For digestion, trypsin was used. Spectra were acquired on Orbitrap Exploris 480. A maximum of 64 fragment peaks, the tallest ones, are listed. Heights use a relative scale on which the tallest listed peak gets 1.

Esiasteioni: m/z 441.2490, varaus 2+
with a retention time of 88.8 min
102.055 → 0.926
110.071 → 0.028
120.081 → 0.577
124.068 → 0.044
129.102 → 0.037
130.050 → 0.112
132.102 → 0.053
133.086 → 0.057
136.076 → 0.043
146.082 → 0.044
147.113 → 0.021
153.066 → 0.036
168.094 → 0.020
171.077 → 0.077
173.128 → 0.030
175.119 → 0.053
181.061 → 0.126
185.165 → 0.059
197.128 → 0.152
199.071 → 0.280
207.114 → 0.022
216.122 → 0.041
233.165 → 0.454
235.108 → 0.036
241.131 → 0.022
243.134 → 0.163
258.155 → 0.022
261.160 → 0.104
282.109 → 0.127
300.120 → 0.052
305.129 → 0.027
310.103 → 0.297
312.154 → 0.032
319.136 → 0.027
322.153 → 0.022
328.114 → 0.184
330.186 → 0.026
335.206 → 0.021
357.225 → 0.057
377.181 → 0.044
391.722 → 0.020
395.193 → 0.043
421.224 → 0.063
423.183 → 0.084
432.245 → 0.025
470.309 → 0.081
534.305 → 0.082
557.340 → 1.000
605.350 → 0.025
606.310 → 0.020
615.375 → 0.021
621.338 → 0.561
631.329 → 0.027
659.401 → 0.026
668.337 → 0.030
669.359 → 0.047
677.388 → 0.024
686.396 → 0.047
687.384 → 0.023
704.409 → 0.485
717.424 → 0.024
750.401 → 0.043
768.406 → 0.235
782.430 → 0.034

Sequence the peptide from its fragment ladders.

Taking the precursor at m/z 441.2490 with its charge of 2+, we get a neutral mass of 880.483 Da.

The y series goes from the C-terminus, and its starting value is water plus a proton (19.018):
y1 175.119: +156.101 = R
y2 322.153: +147.034 = M(+15.99)
y3 421.224: +99.071 = V
y4 534.305: +113.081 = L/I
y5 621.338: +87.033 = S
y6 768.406: +147.068 = F
Gap between the last y ion and the whole peptide (MH+): 113.08 = L/I

It matches IFSLVM[Oxidation]R, which is 880.484 Da by calculation. The ladders do not distinguish L from I.

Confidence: 0.99
Peak annotations: 120.081 Imm-F, 175.119 y(1), 233.165 a(2), 258.155 y(2)-CH4SO, 261.160 b(2), 305.129 y(2)-NH3, 322.153 y(2), 330.186 b(3)-H2O, 357.225 y(3)-CH4SO, 421.224 y(3), 432.245 precursor-H2O++, 470.309 y(4)-CH4SO, 534.305 y(4), 557.340 y(5)-CH4SO, 621.338 y(5), 704.409 y(6)-CH4SO, 750.401 y(6)-H2O, 768.406 y(6)